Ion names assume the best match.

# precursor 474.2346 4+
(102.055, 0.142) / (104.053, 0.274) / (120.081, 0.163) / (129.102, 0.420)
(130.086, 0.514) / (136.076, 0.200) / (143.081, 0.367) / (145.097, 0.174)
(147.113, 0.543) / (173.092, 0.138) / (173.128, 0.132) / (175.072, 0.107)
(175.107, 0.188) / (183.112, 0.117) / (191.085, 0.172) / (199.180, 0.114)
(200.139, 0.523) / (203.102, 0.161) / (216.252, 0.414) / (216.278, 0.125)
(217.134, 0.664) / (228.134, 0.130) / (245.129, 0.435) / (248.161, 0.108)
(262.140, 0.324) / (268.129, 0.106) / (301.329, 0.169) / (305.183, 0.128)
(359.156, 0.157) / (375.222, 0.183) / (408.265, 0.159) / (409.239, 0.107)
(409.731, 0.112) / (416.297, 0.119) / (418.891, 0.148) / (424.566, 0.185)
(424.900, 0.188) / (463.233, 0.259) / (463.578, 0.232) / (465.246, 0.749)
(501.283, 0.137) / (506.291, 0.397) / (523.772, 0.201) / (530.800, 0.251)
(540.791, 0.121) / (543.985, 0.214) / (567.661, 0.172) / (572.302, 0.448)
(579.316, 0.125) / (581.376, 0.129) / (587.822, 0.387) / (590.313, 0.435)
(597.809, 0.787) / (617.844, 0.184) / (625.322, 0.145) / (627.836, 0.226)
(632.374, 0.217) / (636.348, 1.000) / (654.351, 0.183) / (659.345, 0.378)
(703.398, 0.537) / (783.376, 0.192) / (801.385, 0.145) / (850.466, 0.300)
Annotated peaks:
- 147.113: y1 +K
- 416.297: y3 +IR
- 530.800: y8^2
- 587.822: y9^2 +N
- 636.348: y10^2 +P
- 424.566: y10^3
- 203.102: b2 +TT
- 129.102: y1-18
- 130.086: y1-17
- 200.139: y3-17^2
- 627.836: y10-17^2
- 359.156: b4-18
- 175.107: a2
- 262.140: a3
- 102.055: imm(E)
- 104.053: imm(M)
- 424.900: y10^3 isotope
Sequence: TTSSMDPNDMLREIRK (90%)
Mods: none; Formula: C76H132N24O28S2; Error: +0.5 ppm; Bonds covered: 6 of 15

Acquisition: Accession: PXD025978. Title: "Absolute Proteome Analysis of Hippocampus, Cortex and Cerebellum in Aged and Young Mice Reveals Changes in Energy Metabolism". The sample was sourced from Mus musculus. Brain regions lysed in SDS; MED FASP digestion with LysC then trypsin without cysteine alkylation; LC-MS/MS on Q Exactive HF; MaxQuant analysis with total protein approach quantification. Sample details: strain: C57BL/10J; extract: SDS lysate, MED FASP LysC and trypsin digest. Proteolysis was carried out with trypsin. Measured on Q Exactive HF (HCD).